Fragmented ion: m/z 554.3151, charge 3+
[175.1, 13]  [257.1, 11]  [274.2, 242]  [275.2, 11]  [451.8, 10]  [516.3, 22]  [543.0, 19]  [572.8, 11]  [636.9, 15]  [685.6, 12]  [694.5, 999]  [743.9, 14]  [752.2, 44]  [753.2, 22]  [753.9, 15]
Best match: (tmt)-GK(tmt)EEELQDVR
Chance of being right: 99%
Mods: a TMT 6/10/11-plex tag on the N-terminus and a TMT 6/10/11-plex tag on K2
Calculated mass: 1659.9197 Da
Backbone bonds with an ion: 2 of 9
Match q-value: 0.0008
From protein: GRIP1-associated protein 1 (GRIPAP1, Q4V328)
Residues: 560-569
Order not shown by the fragments: G1-E5, L6-D8, V9-R10
Annotated peaks: 274.2 -> y2 | 516.3 -> b5(2+) | 694.5 -> b8(2+)

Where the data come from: The sample was sourced from Homo sapiens. Recorded for this sample: run type: fraction series; strain: Jurkat; material: cells; health: T-cell acute lymphoblastic leukemia cell line; time: 4 hours; tmt channels: vehicle (DMSO) x3, ALV1 1 µM, ALV2 1 µM; fraction: 4. Cleaved with trypsin. Setup: Orbitrap Fusion Lumos, CID. MS2 resolution: low (0.5 m/z tolerance).